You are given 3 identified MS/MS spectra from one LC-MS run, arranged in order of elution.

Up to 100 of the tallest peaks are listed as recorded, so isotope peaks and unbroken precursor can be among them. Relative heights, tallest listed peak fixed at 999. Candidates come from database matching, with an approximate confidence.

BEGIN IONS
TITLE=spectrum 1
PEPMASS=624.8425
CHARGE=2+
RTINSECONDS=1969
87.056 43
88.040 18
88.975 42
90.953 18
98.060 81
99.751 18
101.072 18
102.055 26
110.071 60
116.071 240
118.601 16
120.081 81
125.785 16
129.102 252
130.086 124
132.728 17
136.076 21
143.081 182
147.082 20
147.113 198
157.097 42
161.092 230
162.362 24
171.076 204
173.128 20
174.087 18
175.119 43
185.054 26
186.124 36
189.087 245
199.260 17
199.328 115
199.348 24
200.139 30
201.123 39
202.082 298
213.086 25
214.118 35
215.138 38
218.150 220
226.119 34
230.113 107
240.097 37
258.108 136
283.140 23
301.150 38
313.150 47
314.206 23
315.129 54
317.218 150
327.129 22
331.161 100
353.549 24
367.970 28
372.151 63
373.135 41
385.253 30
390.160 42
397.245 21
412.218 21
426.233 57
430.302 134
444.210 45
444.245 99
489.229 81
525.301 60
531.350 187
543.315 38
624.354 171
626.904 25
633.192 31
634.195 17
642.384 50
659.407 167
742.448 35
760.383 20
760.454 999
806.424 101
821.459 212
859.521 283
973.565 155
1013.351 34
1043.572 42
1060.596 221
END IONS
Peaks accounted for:
y1+ +K 147.113
y2+ +A 218.150
y3+ +V 317.218
y4+ +L 430.302
y5+ +T 531.350
y6+ +Q 659.407
y7+ +T 760.454
y8+ +V 859.521
y9+ +N 973.565
y10+ +S 1060.596
b2+ +ST 189.087
b4+ +SN 390.160
b5+ +V 489.229
y1-H2O+ 129.102
y1-NH3+ 130.086
y2-H2O+ 200.139
y2-NH3+ 201.123
y6-NH3+ 642.384
y7-H2O+ 742.448
y10-NH3+ 1043.572
b2-H2O+ 171.076
b3-H2O+ 258.108
b4-H2O+ 372.151
b4-NH3+ 373.135
a2+ 161.092
int(SN-CO) 174.087
int(NV-CO) 186.124
int(SN) 202.082
int(NV) 214.118
int(TL) 215.138
int(TQ) 230.113
int(SNV-H2O) 283.140
int(SNV) 301.150
int(TQT-H2O) 313.150
int(TLV) 314.206
int(TQT) 331.161
int(TQTL) 444.245
imm N 87.056
imm Q 101.072
Putative peptide: STSNVTQTLVAK
Posterior probability: 0.99
Modified residues: none | Molecular formula: C52H93N15O20 | Monoisotopic mass: 1247.6721 Da

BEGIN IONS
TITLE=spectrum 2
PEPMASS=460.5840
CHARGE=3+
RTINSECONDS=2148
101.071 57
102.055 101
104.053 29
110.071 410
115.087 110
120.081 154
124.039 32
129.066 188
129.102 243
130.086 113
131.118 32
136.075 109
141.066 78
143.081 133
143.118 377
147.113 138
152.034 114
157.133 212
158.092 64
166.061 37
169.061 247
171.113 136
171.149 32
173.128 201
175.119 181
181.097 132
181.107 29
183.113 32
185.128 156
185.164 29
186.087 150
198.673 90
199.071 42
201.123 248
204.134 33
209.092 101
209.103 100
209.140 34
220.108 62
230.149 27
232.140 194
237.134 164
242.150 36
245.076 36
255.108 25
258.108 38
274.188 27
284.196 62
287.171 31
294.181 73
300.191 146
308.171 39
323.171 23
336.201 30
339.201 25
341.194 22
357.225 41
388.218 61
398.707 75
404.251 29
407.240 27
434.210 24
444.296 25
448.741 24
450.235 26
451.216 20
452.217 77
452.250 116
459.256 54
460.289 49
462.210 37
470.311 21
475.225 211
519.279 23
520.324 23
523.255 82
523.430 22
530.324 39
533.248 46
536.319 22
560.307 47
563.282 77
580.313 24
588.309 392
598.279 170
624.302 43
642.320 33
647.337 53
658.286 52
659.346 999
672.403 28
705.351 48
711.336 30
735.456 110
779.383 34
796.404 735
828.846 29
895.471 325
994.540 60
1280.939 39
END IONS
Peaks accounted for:
y1+ +R 175.119
y2+ +G 232.140
y3++ +E 181.097
y4+ +N 475.225
y5+ +I 588.309
y6+ +A 659.346
y7+ +H 796.404
y7++ 398.707
y8+ +V 895.471
y9+ +V 994.540
b2+ +GQ 186.087
y6-NH3+ 642.320
y7-NH3+ 779.383
b2-NH3+ 169.061
b3-H2O+ 255.108
a2+ 158.092
int(AI-CO) 157.133
int(SL-CO) 173.128
int(HA-CO) 181.107
int(SL-H2O) 183.113
int(AI) 185.128
int(SL) 201.123
int(HA) 209.103
int(VH-CO) 209.140
int(VH) 237.134
int(SLV) 300.191
int(VHA) 308.171
int(VVH) 336.201
int(VVHA) 407.240
imm Q 101.071
imm E 102.055
imm H 110.071
Putative peptide: GQSLVVHAINEGR
Posterior probability: 0.99
Modified residues: none | Molecular formula: C58H98N20O19 | Monoisotopic mass: 1378.7317 Da
Probably co-isolated: GILAADESTATM(ox)GK, 3+, precursor 460.89. Ions: y1+ 147.113, b2+ 171.113, y2+ 204.134, b3+ 284.196, y4+ 452.217, y5+ 523.255, y6+ 624.302, y7+ 711.336

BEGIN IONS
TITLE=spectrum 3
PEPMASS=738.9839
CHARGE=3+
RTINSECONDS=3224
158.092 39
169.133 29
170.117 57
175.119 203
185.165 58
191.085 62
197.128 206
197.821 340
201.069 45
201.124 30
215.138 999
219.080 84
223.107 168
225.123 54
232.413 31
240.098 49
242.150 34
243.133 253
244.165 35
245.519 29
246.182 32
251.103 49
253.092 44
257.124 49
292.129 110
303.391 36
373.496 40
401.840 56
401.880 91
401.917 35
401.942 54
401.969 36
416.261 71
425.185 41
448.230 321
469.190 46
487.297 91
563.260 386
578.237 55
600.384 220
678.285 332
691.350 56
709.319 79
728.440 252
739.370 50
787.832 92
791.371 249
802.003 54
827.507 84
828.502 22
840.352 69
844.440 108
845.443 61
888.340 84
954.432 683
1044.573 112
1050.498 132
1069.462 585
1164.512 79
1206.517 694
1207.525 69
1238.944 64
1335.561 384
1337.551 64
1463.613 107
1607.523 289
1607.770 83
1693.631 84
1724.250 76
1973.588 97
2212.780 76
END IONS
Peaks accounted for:
y1+ +R 175.119
y3+ +C(cam)L 448.230
y4+ +D 563.260
y5+ +D 678.285
y6+ +I 791.371
y7+ +Y 954.432
y8+ +D 1069.462
y9+ +H 1206.517
y10+ +E 1335.561
y11+ +Q 1463.613
b2+ +EI 243.133
y1-NH3+ 158.092
y12-NH3++ 787.832
b2-H2O+ 225.123
a2+ 215.138
int(MS-CO) 191.085
int(MS-H2O) 201.069
int(MS) 219.080
int(SY-CO) 223.107
int(SY) 251.103
int(HD) 253.092
int(QQ) 257.124
int(YQ) 292.129
y9+ iso1 1207.525
Putative peptide: EIMSYQQEHDYIDDC(cam)LR
Posterior probability: 0.99
Modified residues: carbamidomethylation on C15 | Molecular formula: C93H139N25O34S2 | Monoisotopic mass: 2213.9358 Da

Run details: Source species: Schistosoma mansoni. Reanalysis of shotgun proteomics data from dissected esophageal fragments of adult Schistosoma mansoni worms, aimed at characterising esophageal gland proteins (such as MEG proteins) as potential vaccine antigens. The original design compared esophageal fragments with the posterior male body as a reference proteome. Sample details: material: esophageal fragment of adult worm; time: adult, 45 days after mouse infection. Proteins were cut into peptides with trypsin. The peptides were measured on Q Exactive HF.